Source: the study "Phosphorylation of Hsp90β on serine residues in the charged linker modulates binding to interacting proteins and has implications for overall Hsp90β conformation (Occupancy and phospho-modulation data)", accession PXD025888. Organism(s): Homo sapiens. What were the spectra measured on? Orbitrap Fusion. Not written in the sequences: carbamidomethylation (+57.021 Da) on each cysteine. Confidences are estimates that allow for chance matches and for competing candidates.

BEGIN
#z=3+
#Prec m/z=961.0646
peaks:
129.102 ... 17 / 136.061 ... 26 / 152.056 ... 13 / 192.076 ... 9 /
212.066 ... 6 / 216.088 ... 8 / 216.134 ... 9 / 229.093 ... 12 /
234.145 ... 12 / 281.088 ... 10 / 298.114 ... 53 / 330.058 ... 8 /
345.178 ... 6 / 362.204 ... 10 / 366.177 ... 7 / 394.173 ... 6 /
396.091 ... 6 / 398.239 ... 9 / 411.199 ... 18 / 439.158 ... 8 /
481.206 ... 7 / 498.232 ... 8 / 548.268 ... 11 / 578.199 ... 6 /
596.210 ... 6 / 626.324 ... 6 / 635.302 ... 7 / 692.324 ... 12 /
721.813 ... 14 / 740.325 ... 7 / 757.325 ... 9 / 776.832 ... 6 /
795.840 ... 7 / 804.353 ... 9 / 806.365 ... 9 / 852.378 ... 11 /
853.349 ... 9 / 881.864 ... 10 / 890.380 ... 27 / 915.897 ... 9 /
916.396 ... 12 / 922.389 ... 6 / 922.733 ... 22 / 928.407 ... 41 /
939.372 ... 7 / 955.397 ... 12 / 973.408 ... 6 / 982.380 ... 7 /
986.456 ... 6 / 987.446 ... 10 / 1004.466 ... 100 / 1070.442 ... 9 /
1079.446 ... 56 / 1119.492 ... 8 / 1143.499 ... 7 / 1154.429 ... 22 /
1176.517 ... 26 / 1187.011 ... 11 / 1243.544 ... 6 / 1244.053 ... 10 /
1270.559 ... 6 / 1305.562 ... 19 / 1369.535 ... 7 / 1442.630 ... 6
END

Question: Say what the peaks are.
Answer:
* 234.15 = y2+ +SK
* 362.20 = y3+ +Q
* 548.27 = y5+ +GE
* 635.30 = y6+ +S
* 692.32 = y7+ +G
* 806.37 = y8+ +N
* 1004.47 = y10+ +PT
* 1119.49 = y11+ +D
* 1176.52 = y12+ +G
* 1305.56 = y13+ +E
* 1442.63 = y14+ +H
* 721.81 = y14++
* 757.33 = y15++ +A
* 915.90 = y18++ +STE
* 973.41 = y19++ +D
* 1079.45 = y21++ +PD
* 1143.50 = y22++ +K
* 1187.01 = y23++ +S
* 1243.54 = y24++ +L
* 229.09 = b2+ +NN
* 396.09 = b3+ +S(+79.97)
* 596.21 = b5+ +LS
* 853.35 = b15++
* 881.86 = b16++ +G
* 939.37 = b17++ +D
* 129.10 = y1-H2O+
* 216.13 = y2-H2O+
* 345.18 = y3-NH3+
* 890.38 = y9-NH3+
* 986.46 = y10-H2O+
* 987.45 = y10-NH3+
* 1070.44 = y21-H2O++
* 212.07 = b2-NH3+
* 298.11 = b3-H3PO4+
* 411.20 = b4-H3PO4+
* 498.23 = b5-H3PO4+
* 578.20 = b5-H2O+
* 626.32 = b6-H3PO4+
* 1270.56 = b12-H3PO4+
* 928.41 = prec-H3PO4+++
* 955.40 = prec-NH3+++
* 281.09 = internal-S(+79.97)L
* 439.16 = internal-HEGD
* 916.40 = y18++ isotope
* 1244.05 = y24++ isotope

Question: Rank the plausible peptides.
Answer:
- NNS(+79.97)LSKPDDSTEAHEGDPTNGSGEQSK (confidence 99%)

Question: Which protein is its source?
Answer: SAM domain-containing protein SAMSN-1 (SAMSN1, Q9NSI8), residues 32 to 58.